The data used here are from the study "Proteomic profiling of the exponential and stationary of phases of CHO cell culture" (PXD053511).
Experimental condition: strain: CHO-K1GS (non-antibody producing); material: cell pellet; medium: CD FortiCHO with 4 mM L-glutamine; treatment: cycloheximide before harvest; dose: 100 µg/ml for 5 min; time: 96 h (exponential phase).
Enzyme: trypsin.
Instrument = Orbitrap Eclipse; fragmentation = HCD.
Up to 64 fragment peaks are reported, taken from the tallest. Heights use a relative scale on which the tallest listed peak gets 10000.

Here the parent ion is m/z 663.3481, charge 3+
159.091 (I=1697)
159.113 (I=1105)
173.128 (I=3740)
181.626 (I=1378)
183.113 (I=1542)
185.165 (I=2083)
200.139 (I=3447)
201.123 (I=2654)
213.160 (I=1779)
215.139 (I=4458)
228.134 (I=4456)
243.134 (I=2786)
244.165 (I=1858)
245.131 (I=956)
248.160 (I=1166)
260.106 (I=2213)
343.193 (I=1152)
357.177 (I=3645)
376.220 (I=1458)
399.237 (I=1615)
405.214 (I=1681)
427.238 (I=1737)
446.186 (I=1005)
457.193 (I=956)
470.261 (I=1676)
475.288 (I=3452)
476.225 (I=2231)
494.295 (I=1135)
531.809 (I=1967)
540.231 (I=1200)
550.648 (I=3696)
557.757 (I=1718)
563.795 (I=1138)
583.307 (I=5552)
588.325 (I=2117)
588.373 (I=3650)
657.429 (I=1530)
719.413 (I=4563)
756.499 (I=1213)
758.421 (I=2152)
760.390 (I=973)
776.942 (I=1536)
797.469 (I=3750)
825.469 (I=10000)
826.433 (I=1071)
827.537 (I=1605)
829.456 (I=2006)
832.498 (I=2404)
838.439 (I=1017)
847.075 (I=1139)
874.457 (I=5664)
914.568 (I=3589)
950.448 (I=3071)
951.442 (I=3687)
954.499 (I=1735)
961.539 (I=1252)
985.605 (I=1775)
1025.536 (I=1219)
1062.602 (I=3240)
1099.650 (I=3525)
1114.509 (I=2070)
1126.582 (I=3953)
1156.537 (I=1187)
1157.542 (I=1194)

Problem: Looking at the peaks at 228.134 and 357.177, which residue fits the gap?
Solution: Delta = 129.043; match: glutamate (E) (residue mass 129.043).

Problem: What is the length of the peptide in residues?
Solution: 17 residues in total.

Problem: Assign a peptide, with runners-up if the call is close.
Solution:
- INELPTEETEIMIVQTK (0.99)

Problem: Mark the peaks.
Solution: 200.139 = a2; 228.134 = b2; 248.160 = y2; 357.177 = b3; 376.220 = y3; 457.193 = PTEE internal; 470.261 = b4; 475.288 = y4; 588.373 = y5; 719.413 = y6; 832.498 = y7; 961.539 = y8; 1156.537 = b10; 1157.542 = b10 iso1
Likely interfering peptide: NLNASAVIQGLVK/2 at m/z 663.89, with 657.429 = y6; 756.499 = y7; 827.537 = y8; 914.568 = y9; 985.605 = y10; 1099.650 = y11